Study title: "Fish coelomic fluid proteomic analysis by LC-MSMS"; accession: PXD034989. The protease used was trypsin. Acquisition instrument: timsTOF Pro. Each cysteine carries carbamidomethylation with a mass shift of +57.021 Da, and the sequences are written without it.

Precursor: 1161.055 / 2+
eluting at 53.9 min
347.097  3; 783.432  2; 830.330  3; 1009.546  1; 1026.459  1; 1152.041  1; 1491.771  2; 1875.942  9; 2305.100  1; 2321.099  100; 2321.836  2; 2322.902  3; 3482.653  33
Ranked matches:
  GECVPGTEPVASEPQPEITAPR	0.60
  another sequence or form	0.40
Peak identities: b3 347.097 | y7 783.432 | b8 830.330 | b10 1026.459 | prec-H2O²⁺ 1152.041 | y14 1491.771 | y18 1875.942 | prec 2321.099